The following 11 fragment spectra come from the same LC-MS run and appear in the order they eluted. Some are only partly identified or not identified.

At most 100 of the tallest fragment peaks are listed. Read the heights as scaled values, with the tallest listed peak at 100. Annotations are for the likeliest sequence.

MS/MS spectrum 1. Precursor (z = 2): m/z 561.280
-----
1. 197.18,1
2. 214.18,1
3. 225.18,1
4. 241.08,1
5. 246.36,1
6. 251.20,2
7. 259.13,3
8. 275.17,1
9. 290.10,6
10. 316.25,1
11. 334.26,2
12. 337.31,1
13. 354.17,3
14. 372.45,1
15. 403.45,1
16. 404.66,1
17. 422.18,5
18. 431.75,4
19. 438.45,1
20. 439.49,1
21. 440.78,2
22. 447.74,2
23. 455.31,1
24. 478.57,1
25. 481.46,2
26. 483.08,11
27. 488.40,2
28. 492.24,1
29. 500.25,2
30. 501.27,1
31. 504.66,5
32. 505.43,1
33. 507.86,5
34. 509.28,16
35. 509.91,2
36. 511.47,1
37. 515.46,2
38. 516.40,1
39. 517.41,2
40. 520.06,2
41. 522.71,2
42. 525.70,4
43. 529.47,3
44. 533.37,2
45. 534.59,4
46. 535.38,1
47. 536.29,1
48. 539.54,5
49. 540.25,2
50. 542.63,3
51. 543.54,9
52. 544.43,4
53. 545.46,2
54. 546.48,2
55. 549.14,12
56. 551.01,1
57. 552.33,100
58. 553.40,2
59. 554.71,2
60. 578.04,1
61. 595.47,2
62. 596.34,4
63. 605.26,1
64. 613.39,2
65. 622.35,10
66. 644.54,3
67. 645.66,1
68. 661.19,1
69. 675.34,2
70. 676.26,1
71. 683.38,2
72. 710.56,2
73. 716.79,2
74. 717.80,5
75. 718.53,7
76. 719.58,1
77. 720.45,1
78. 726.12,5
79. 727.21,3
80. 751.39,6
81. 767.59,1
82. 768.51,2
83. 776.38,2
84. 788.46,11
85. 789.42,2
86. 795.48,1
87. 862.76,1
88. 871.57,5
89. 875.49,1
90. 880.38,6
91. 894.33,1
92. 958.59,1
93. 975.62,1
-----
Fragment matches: 422.18 is y3; 509.28 is y4; 622.35 is y5; 751.39 is y6; 880.38 is y7; 440.78 is y7 2+; 500.25 is b4; 613.39 is b5; 354.17 is b3-NH3; 596.34 is b5-NH3; 552.33 is precursor-H2O 2+; 501.27 is b4 isotope
Proposed sequence: QIEELSM(+15.99)QK
Match probability: 95%
Other contenders: n/a
Mods: oxidation on M7
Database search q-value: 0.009
Order not shown by the fragments: Q1-I2, M7-K9

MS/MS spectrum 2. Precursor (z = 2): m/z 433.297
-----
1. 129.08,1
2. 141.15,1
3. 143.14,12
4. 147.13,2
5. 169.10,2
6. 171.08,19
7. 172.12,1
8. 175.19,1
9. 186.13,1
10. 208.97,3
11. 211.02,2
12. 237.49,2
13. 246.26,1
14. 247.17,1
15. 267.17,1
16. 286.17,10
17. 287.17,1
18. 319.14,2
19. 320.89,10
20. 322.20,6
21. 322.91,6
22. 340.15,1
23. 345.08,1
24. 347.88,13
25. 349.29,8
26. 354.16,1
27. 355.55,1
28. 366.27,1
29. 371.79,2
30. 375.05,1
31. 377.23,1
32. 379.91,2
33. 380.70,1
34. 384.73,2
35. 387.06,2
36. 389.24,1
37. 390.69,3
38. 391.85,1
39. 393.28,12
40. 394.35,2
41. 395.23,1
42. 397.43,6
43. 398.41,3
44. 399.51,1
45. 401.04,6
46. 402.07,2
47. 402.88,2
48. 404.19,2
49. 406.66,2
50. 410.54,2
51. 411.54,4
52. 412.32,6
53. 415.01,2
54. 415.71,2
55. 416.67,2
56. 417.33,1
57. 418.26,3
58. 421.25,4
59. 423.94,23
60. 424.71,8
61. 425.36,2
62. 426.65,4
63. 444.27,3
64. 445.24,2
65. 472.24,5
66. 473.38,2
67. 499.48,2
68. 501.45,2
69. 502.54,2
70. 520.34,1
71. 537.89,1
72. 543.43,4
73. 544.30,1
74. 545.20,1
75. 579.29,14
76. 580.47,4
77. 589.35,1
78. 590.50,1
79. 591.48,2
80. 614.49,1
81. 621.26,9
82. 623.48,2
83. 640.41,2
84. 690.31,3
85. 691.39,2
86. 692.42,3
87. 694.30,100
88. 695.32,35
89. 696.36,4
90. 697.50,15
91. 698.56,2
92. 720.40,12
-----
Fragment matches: -
Proposed sequence: unidentified

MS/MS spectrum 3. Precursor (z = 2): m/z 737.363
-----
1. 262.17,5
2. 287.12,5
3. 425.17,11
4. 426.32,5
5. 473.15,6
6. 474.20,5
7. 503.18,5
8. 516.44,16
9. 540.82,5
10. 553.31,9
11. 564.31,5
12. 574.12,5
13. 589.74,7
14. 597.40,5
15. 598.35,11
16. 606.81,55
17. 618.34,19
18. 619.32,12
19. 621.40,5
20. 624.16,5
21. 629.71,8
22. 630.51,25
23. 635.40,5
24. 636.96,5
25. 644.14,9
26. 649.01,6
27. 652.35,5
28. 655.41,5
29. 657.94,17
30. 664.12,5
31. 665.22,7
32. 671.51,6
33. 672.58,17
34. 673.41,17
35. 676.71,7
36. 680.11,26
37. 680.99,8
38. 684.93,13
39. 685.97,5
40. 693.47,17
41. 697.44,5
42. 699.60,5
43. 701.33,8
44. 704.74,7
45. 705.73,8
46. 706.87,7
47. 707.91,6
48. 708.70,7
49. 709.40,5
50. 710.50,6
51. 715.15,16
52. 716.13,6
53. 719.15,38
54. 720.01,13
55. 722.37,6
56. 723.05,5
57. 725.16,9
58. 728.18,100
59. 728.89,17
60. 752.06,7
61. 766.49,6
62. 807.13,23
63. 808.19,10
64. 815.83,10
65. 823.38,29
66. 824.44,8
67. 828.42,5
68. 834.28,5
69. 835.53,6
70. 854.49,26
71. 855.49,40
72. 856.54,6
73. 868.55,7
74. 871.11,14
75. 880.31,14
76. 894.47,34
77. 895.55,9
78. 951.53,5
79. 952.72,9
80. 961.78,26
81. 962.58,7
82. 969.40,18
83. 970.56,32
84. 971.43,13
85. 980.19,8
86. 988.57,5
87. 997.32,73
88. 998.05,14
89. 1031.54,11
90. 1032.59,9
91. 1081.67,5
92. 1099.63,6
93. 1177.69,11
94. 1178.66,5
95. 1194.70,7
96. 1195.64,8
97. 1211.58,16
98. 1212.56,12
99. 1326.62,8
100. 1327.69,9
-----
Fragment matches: -
Proposed sequence: no peptide assigned

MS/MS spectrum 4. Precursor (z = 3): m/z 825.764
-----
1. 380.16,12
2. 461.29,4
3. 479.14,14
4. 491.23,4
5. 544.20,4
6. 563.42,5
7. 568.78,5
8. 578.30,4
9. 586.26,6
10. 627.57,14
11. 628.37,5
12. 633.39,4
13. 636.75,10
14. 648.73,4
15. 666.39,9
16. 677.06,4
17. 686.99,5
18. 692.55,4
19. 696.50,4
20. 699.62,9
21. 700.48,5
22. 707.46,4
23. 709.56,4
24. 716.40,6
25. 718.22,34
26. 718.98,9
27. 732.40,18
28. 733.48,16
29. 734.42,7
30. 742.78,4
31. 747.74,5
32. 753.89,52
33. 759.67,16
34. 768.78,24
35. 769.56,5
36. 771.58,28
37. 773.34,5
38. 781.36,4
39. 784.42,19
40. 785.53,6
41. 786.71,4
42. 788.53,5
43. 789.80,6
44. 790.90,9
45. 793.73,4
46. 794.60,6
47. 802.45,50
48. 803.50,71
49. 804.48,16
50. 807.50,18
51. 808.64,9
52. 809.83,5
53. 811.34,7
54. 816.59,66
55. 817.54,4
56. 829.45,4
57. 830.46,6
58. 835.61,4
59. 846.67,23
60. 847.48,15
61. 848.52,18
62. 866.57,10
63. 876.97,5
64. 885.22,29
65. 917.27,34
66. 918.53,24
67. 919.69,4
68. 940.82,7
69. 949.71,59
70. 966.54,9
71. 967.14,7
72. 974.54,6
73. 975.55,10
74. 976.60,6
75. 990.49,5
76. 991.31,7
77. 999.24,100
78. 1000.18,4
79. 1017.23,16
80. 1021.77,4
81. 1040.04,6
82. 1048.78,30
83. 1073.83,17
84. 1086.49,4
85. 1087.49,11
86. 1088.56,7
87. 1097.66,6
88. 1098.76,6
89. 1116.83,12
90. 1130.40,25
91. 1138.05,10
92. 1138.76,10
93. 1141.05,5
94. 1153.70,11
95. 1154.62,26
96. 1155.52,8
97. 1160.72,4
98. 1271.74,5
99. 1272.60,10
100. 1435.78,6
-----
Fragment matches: 784.42 is y7; 692.55 is y12 2+; 771.58 is y14 2+; 835.61 is y15 2+; 885.22 is y16 2+; 949.71 is y17 2+; 999.24 is y18 2+; 666.39 is y18 3+; 1048.78 is y19 2+; 699.62 is y19 3+; 1130.40 is y20 2+; 753.89 is y20 3+; 380.16 is b3; 479.14 is b4; 578.30 is b5; 707.46 is b6; 846.67 is b15 2+; 1116.83 is b20 2+; 461.29 is b4-H2O; 785.53 is y7 isotope
Proposed sequence: SEYVVEVQGTVTKRDPETVNPK
Match probability: 99%
Other contenders: n/a
Mods: none
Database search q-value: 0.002
Order not shown by the fragments: S1-E2, G9-T10, V11-D15, P16-N20, P21-K22

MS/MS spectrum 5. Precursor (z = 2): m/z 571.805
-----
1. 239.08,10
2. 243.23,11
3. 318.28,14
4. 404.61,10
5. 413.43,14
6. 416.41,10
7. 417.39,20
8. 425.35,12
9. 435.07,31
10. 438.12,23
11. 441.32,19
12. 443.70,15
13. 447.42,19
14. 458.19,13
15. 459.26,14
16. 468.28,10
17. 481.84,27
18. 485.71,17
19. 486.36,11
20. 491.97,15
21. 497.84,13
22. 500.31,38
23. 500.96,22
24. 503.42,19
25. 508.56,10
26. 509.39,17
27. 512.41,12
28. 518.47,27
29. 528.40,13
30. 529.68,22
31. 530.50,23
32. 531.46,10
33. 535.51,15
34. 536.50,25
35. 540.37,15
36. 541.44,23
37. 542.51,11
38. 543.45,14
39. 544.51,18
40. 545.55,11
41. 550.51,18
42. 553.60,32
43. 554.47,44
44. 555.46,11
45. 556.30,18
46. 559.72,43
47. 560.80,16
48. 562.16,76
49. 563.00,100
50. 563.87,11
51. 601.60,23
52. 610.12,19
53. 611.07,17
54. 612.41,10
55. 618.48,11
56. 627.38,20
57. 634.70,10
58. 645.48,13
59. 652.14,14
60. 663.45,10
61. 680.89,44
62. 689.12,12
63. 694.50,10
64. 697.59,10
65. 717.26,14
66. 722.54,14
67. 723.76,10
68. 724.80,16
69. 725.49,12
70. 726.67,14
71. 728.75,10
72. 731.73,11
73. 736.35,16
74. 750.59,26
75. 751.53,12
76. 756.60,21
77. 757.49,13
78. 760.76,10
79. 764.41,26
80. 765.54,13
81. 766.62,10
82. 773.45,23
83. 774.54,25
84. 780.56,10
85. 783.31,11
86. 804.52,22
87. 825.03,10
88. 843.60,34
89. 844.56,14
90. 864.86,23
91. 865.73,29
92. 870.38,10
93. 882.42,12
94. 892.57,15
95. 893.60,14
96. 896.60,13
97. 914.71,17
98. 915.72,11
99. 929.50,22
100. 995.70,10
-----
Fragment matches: -
Proposed sequence: unidentified

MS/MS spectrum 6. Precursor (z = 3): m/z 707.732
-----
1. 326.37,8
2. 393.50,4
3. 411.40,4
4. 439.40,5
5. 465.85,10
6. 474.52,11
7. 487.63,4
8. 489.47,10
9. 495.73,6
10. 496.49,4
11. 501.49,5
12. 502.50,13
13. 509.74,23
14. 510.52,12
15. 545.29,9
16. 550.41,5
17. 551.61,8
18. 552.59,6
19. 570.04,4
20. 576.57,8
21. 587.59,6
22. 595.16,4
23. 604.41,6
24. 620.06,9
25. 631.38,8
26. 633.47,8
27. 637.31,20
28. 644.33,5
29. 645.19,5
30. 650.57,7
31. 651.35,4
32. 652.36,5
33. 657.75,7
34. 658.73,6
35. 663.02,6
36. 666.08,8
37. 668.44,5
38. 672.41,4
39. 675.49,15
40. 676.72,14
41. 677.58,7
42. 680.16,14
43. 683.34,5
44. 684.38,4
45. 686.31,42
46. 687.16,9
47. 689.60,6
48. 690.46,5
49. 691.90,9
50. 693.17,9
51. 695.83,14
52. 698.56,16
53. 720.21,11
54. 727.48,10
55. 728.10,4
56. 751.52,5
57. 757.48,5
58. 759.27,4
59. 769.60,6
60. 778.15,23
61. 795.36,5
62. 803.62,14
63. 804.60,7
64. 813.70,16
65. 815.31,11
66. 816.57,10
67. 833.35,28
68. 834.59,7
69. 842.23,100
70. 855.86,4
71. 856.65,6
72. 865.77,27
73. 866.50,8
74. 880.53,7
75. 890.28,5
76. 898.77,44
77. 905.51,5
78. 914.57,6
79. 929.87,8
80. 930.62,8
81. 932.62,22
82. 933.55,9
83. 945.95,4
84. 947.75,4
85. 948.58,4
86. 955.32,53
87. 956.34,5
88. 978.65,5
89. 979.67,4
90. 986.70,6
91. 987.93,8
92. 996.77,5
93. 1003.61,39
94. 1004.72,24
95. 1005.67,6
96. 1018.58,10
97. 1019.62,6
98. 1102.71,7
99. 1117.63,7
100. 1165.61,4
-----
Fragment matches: 683.34 is y6; 576.57 is y10 2+; 633.47 is y11 2+; 727.48 is y13 2+; 778.15 is y14 2+; 813.70 is y15 2+; 842.23 is y16 2+; 898.77 is y17 2+; 955.32 is y18 2+; 637.31 is y18 3+; 326.37 is b3; 439.40 is b4; 668.44 is b7; 856.65 is b9; 720.21 is b14 2+; 751.52 is b8-H2O; 675.49 is b13-H2O 2+
Proposed sequence: IVLIGATTSNPYHAINPAIR
Match probability: 99%
Other contenders: n/a
Mods: none
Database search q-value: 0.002
Order not shown by the fragments: I1-V2, T8-S9, P11-A14, I15-R20

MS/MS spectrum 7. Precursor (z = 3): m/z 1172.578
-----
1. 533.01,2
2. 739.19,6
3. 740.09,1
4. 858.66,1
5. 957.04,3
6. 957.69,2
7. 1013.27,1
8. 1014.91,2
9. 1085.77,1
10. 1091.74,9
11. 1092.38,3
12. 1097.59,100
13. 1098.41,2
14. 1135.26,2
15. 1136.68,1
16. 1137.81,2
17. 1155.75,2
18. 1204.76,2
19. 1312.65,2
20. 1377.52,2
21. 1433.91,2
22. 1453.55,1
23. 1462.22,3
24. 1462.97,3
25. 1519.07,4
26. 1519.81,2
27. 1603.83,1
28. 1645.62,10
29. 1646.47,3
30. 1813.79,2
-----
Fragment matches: 533.01 is y8 2+; 739.19 is y12 2+; 957.04 is y16 2+; 1014.91 is y17 2+; 1204.76 is y20 2+; 1462.22 is y25 2+; 1519.07 is y26 2+; 1645.62 is y29 2+; 1097.59 is y29 3+; 1135.26 is y30 3+; 1603.83 is b15; 1091.74 is b11-NH3 or y29-NH3 3+
Proposed sequence: LIPGVLGNEQSHQDDSFSDGLLEFPQYTRPR
Match probability: 90%
Other contenders: n/a
Mods: none
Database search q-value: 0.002
Order not shown by the fragments: P3-V5, G7-S11, H12-D14, S16-D19, G20-E23, F24-R31

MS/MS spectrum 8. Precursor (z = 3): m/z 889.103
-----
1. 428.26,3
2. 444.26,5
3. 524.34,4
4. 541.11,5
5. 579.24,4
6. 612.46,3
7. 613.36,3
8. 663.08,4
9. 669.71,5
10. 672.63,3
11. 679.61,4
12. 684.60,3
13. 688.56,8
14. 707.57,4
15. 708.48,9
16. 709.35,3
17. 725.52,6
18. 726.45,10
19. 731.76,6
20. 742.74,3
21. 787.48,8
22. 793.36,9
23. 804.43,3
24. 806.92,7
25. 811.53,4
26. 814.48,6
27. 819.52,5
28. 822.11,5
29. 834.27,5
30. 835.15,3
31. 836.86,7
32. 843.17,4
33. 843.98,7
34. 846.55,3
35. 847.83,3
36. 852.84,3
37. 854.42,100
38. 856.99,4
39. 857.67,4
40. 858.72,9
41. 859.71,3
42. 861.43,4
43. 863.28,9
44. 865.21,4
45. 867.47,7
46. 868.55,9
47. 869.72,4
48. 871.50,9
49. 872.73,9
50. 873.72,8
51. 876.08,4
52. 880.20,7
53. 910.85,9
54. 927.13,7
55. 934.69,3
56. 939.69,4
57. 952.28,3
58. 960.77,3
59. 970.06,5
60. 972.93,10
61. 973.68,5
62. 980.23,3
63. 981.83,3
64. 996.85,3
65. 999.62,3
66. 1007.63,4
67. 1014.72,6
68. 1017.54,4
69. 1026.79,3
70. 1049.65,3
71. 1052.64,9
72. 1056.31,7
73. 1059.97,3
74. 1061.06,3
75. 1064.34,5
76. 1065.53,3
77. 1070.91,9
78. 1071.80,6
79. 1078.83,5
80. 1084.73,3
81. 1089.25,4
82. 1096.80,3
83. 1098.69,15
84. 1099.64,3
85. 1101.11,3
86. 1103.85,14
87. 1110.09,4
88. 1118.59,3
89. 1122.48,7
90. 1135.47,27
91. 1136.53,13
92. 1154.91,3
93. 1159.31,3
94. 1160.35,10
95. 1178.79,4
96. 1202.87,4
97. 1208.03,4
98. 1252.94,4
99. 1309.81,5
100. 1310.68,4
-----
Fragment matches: 854.42 is y15 2+; 910.85 is y16 2+; 1118.59 is b10; 793.36 is b14 2+; 726.45 is b7-H2O; 1135.47 is b21-H2O 2+
Proposed sequence: SKETGKITLC(+57.02)DNTHVASEGVC(+57.02)VIF
Match probability: 50%
Other contenders: n/a

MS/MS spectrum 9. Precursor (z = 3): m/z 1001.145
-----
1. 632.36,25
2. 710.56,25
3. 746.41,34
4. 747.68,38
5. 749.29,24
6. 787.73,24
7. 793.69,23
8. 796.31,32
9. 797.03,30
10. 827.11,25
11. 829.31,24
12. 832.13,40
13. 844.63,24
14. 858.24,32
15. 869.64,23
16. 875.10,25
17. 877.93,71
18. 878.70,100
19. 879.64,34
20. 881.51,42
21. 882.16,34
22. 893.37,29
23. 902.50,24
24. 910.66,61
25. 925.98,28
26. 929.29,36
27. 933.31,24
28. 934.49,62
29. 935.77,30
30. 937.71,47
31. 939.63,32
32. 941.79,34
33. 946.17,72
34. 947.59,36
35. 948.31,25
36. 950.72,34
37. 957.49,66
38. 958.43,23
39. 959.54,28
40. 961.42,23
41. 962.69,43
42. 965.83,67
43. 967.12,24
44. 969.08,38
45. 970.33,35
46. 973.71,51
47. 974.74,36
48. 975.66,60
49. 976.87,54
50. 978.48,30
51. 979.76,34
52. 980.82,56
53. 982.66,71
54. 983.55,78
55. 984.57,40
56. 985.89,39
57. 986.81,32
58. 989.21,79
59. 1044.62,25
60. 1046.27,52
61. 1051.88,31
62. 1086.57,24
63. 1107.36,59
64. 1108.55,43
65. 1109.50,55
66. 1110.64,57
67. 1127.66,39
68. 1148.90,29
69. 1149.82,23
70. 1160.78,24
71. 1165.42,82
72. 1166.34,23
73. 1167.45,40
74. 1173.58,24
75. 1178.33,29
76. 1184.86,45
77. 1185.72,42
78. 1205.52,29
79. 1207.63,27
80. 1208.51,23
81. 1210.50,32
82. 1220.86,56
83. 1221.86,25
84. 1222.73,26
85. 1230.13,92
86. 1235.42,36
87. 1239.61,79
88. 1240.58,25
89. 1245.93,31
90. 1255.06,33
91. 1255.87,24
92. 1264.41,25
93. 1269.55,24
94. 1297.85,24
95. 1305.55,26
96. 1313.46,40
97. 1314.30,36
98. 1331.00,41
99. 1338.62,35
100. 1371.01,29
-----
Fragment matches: -
Proposed sequence: no reliable match

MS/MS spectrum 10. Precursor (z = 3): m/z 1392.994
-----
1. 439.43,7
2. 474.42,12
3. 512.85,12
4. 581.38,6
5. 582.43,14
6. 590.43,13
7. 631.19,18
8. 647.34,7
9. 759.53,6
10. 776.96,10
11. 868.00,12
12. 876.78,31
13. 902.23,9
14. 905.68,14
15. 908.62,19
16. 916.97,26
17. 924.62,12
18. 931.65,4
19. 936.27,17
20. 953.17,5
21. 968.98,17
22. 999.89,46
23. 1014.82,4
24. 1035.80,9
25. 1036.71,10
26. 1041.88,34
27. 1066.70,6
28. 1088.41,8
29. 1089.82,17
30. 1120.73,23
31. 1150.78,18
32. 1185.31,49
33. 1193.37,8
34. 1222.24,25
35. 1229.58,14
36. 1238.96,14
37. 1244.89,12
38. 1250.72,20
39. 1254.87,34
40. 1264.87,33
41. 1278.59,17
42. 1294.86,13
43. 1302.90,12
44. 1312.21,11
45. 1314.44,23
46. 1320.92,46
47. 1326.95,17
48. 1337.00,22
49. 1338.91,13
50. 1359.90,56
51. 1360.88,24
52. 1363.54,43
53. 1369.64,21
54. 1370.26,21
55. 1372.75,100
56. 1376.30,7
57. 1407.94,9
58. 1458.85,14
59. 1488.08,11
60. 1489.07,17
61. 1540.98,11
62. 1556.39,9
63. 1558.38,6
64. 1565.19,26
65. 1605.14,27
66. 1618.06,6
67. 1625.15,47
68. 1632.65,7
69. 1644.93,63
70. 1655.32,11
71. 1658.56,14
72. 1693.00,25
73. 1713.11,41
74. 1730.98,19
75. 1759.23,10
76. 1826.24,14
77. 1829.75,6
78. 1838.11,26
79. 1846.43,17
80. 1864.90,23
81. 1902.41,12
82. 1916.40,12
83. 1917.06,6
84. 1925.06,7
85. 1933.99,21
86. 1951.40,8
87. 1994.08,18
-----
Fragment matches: -
Proposed sequence: unknown

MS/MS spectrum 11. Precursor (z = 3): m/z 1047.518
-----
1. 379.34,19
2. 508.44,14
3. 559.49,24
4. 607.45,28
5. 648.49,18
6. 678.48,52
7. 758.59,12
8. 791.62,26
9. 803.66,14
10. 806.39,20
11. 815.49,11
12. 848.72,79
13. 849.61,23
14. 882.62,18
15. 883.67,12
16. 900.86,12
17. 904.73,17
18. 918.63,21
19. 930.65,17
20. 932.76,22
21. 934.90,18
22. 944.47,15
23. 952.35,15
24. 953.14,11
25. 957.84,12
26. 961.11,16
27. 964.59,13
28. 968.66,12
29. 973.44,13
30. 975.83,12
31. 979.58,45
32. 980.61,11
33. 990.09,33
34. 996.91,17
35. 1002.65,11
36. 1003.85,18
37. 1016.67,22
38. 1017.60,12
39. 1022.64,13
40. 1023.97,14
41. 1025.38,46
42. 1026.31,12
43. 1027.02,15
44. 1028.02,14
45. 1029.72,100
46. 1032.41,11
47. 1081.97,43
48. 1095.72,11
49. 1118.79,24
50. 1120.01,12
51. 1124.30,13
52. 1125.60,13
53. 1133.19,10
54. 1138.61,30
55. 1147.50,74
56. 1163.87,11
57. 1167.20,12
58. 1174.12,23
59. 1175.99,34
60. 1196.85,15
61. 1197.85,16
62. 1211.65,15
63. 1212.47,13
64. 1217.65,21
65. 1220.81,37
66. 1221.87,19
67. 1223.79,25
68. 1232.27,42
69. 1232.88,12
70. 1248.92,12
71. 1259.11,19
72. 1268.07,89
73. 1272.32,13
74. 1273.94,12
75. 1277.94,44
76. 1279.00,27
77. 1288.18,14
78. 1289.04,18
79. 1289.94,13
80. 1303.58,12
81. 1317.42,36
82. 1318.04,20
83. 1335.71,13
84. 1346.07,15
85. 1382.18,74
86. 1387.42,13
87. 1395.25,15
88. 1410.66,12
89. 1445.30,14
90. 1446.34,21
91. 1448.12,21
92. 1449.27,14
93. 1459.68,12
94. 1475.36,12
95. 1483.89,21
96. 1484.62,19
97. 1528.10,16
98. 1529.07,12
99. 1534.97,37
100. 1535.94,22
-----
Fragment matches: -
Proposed sequence: no reliable match

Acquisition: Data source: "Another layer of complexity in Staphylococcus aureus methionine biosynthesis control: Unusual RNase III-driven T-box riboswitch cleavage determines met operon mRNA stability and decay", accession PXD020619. Organism(s): Staphylococcus aureus subsp. aureus str. Newman. The sample: strain: Newman; material: cells; medium: chemically defined medium without methionine; treatment: methionine addition after methionine deprivation; dose: 10 mM methionine; time: 60 min after methionine addition; method: Orbitrap Elite, label-free. Digestion was done with trypsin. Fragmentation technique: CID. Low-resolution MS/MS; allow 0.5 m/z on fragment masses.